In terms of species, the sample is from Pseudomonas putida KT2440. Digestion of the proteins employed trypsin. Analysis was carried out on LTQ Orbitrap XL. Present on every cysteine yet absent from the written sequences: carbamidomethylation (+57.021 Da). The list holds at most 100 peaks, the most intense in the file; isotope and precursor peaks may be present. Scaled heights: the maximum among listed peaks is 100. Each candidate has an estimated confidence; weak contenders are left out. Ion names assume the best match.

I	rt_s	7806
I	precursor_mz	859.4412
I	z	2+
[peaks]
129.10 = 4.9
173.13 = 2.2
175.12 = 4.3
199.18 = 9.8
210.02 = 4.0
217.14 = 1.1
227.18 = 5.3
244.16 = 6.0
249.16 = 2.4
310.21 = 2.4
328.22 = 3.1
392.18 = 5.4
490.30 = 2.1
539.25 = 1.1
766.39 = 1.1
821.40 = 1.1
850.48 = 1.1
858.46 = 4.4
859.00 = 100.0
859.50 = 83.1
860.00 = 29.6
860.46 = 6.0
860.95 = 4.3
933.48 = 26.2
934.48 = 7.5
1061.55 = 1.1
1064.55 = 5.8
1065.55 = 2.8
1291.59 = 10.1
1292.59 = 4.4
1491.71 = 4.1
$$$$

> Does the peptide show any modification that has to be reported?
Negative.

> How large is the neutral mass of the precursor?
1716.868 Da, i.e. (m/z − 1.00728) × 2.

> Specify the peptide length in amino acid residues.
It contains 15 residues.

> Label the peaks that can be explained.
175.12 y1, 490.30 y4, 933.48 y8, 1061.55 y9, 1291.59 y11, 1491.71 y13, 227.18 b2, 328.22 b3, 310.21 b3-H2O, 199.18 a2, 934.48 y8 M+1, 1292.59 y11 M+1

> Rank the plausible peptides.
{"LITVDDQPCSVTTLR": "high, 99%"}

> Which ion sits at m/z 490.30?
Ion: y4. m/z: 490.30. Corresponds to the last 4 residues (TTLR), charge 1+.

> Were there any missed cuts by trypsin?
Missed sites: 0.

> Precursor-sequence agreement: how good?
The calculated m/z is 859.4431, so the error is -2.2 ppm.